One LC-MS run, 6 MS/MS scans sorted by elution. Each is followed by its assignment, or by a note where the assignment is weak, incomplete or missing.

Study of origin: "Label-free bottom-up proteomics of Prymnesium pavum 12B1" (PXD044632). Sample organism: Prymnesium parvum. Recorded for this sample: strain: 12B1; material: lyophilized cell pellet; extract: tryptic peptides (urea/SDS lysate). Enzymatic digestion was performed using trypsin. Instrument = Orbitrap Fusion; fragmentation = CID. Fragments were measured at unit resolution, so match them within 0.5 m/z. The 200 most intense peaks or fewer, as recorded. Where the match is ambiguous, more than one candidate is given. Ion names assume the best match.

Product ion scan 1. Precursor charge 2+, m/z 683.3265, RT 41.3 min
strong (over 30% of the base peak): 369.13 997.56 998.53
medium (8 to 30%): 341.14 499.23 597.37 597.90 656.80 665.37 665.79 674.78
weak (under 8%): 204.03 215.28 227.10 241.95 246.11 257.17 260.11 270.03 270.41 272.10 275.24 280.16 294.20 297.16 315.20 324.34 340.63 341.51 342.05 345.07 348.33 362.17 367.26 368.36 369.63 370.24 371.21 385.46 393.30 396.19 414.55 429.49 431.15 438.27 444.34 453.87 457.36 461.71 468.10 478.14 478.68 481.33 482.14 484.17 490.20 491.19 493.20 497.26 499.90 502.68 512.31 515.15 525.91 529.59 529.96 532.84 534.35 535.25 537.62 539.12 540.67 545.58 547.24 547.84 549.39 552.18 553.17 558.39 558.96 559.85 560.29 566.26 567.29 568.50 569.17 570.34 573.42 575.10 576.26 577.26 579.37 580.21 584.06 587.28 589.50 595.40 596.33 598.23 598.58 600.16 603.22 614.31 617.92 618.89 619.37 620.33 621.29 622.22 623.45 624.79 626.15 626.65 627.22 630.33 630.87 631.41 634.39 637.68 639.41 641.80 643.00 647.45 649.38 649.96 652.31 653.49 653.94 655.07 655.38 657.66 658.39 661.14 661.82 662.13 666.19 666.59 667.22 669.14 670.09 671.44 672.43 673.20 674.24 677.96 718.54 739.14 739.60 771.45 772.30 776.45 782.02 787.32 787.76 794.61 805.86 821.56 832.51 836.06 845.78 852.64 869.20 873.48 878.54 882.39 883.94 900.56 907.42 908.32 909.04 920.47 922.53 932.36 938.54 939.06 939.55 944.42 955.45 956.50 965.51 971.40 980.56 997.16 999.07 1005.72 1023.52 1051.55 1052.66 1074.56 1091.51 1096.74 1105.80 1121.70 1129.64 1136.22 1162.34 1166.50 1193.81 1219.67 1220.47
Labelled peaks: 771.45 y7; 997.56 y9; 499.23 y9^2; 597.37 y11^2; 270.03 b3; 369.13 b4; 595.40 b6; 922.53 b9; 341.14 a4; 438.27 a5; 596.33 b6+i; 772.30 y7+i; 998.53 y9+i
Potential peptides:
* GDPVPEPTEEPAK (prob. 99%)
Protein match: Nucleolar protein 56 (AB1Y20_023703, A0AB34JFG4)
Taxon: Prymnesium parvum
Order taken from the database: G1-D2, P5-E6, P7-E9, E10-K13

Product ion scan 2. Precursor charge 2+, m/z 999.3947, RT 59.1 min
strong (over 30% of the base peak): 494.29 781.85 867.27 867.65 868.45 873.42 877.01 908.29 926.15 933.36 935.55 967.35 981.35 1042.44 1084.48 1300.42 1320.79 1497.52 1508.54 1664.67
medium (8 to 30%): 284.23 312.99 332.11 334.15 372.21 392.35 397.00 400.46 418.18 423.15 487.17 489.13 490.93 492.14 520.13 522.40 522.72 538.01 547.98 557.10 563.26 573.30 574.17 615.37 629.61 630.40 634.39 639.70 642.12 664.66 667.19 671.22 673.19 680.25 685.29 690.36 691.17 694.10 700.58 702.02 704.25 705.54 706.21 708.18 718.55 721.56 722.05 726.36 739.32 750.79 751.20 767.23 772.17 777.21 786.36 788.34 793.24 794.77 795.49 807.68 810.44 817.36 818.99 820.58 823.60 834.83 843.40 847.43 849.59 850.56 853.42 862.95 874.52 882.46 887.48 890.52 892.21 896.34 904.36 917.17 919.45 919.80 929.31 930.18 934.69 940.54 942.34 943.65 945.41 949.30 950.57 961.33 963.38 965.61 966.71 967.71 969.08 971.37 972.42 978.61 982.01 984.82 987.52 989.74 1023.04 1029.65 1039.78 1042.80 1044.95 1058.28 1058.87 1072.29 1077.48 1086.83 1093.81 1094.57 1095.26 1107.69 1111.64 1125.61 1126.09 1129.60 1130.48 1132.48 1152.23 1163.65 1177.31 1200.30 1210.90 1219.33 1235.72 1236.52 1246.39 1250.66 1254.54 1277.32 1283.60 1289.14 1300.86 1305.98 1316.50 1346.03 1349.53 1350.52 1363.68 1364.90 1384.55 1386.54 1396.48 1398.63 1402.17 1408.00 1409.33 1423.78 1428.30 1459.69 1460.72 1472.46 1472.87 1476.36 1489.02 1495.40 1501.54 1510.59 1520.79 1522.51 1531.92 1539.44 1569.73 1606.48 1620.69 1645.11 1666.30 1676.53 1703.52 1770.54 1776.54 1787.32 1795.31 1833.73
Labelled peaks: 634.39 y5; 1042.44 y8; 1129.60 y9; 1300.42 y11; 1460.72 y12; 1664.67 y14; 926.15 y16^2; 334.15 b3; 680.25 b6-18; 1833.73 b16-18 or y16-17
Potential peptides:
* M[+15.9949]SVGFC[+57.0215]GNSTC[+57.0215]M[+15.9949]QEVMK (prob. 80%)
* M[+15.9949]SVGFC[+57.0215]GNSTC[+57.0215]MQEVM[+15.9949]K (prob. 10%)
Protein match: Tubulin beta chain (AB1Y20_011413, A0AB34ILT0)
Taxon: Prymnesium parvum

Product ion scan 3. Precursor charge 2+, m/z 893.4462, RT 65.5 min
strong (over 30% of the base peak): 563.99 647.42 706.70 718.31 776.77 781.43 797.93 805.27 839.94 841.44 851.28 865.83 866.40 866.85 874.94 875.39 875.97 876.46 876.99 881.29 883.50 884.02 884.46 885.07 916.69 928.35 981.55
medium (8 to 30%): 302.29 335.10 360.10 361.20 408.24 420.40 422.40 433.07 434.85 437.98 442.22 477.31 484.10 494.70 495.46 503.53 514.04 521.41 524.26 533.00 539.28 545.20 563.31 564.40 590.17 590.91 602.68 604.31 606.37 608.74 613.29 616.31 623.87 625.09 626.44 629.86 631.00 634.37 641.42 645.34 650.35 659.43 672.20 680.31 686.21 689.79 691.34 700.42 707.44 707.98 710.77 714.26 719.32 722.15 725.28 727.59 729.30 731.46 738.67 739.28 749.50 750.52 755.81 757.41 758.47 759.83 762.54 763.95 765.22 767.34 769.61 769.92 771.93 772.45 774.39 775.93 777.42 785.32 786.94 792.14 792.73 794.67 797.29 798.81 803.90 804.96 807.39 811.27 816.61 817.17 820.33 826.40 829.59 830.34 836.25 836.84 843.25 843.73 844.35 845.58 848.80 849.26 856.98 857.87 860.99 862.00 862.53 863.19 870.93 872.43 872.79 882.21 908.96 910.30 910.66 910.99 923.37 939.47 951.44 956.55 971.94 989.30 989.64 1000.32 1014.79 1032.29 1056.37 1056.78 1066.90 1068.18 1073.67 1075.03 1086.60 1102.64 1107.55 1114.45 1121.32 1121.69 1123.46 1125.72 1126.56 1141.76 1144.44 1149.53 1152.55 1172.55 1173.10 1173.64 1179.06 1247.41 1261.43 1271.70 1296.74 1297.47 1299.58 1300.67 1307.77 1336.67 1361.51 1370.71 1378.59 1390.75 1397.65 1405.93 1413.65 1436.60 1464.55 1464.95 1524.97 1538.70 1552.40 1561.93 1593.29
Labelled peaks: 408.24 y3; 647.42 y6; 718.31 y7; 805.27 y8; 876.46 y9; 989.64 y10; 1102.64 y11; 1173.64 y12; 1336.67 y13; 1561.93 y16; 781.43 y16^2; 613.29 b6; 797.29 b8; 981.55 b10; 1307.77 b14; 1378.59 b15; 1538.70 b16; 361.20 b4-18; 884.46 p-18^2; 719.32 y7+i
Potential peptides:
* SHPGAYALLASAPAAC[+57.0215]TK (prob. 99%)
Protein match: Uncharacterized protein (AB1Y20_018772, A0AB34JPN7)
Taxon: Prymnesium parvum
Order taken from the database: S1-H2, P3-A5, P13-A14, T17-K18

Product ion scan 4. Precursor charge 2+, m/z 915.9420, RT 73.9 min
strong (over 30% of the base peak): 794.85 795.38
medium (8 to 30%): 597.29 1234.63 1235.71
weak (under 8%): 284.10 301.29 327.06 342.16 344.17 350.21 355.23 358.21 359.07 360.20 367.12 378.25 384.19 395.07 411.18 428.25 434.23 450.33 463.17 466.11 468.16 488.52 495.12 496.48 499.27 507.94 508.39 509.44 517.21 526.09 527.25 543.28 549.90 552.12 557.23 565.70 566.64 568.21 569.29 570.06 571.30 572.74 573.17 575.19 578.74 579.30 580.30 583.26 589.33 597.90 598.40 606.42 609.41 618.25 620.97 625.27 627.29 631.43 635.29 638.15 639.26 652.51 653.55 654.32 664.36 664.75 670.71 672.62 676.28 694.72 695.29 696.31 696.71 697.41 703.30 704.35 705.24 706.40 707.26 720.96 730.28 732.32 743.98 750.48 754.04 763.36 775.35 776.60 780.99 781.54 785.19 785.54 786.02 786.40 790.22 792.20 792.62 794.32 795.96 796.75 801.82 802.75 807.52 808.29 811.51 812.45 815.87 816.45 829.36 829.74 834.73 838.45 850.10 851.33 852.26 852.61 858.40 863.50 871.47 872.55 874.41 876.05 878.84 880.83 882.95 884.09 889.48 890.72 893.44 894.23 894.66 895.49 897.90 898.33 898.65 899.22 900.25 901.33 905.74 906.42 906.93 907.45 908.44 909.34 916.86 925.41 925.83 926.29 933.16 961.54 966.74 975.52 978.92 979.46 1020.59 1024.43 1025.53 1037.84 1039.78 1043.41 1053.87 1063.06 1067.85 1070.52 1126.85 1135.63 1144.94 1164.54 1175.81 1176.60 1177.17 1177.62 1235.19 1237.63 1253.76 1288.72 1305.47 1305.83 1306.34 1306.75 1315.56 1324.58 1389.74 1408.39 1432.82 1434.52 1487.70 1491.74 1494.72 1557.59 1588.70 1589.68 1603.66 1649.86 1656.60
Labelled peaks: 696.31 y8; 925.41 y10; 1234.63 y13; 1305.83 y14; 1588.70 y17; 794.85 y17^2; 597.29 b6; 906.42 b9; 1135.63 b11; 906.93 p-18^2; 1589.68 y17+i
Potential peptides:
* IEPGEAPLVNDSGGGFGSK (prob. 99%)
Protein match: Uncharacterized protein (AB1Y20_012737, A0AB34ILH2)
Taxon: Prymnesium parvum
Order taken from the database: I1-E2, P3-E5, P7-V9, N10-D11, S12-K19

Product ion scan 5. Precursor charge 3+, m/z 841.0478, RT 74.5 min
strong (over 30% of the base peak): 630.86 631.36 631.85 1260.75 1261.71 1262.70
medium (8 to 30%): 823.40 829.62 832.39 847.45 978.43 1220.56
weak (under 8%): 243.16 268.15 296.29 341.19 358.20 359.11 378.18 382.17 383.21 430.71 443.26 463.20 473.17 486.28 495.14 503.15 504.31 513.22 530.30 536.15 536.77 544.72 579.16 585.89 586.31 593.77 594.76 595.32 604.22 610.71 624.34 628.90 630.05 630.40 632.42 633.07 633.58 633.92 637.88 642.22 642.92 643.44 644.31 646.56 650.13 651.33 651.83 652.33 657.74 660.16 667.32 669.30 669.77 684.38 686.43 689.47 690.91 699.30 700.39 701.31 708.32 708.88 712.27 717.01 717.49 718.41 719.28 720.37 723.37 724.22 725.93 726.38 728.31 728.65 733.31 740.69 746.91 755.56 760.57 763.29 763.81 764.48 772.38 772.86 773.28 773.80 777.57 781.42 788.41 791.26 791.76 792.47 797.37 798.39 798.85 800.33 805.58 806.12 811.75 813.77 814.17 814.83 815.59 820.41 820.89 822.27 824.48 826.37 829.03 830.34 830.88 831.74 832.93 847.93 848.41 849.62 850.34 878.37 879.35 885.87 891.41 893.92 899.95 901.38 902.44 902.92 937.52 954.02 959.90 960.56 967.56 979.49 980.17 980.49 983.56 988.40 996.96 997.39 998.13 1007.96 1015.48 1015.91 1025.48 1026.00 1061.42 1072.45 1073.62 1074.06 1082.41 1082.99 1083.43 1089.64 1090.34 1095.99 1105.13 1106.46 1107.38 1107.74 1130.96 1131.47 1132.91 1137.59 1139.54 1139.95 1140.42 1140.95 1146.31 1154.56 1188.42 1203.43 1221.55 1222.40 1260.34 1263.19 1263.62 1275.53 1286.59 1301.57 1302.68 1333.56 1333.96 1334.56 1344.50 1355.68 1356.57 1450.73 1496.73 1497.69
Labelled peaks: 358.20 y3; 473.17 y4; 604.22 y5; 718.41 y6; 847.45 y7; 978.43 y8; 1106.46 y9; 1220.56 y10; 594.76 b10^2; 651.33 b11^2; 772.38 b13^2; 830.34 y7-17; 829.03 b14-18^2; 359.11 y3+i; 719.28 y6+i; 979.49 y8+i; 1107.38 y9+i; 1221.55 y10+i
Potential peptides:
* ELASKPDHFYINQMENMDNPK (prob. 99%)
Protein match: Tryptophan synthase beta chain-like PALP domain-containing protein (AB1Y20_001679, A0AB34KC13)
Taxon: Prymnesium parvum
Order taken from the database: E1-Y10, N19-K21

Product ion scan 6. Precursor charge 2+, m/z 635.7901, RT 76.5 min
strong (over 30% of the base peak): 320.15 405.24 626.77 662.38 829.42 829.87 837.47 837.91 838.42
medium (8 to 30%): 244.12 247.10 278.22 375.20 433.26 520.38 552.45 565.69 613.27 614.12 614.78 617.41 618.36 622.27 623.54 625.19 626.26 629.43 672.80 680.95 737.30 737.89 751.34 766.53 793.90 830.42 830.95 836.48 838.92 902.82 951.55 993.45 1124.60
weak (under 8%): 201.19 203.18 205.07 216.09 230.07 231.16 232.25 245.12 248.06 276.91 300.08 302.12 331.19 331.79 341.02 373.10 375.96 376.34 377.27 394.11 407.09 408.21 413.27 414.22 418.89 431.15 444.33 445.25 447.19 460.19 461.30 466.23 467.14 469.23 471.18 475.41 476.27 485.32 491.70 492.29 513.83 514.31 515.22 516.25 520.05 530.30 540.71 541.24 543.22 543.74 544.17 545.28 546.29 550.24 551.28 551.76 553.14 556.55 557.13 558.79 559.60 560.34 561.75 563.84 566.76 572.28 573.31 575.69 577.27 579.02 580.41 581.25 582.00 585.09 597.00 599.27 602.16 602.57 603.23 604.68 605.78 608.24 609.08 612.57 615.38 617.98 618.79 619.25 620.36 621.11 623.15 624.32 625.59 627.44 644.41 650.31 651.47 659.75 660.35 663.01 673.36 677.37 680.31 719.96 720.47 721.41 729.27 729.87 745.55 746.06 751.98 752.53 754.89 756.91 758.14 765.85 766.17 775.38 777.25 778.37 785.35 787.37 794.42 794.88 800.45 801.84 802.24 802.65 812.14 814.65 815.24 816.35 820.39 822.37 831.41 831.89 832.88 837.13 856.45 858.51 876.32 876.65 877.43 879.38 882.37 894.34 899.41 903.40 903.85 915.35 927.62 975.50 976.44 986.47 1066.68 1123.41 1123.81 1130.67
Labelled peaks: 278.22 y2; 377.27 y3; 751.34 y6; 838.42 y7; 951.55 y8; 320.15 b3; 433.26 b4; 520.38 b5; 993.45 b9; 1124.60 b10; 302.12 b3-18; 975.50 b9-18; 405.24 a4; 626.77 p-18^2
Potential peptides:
* FGDISDC[+57.0215]VVMK (prob. 99%)
Protein match: RRM domain-containing protein (AB1Y20_007863, A0AB34IT88)
Taxon: Prymnesium parvum
Order taken from the database: F1-D3, D6-V8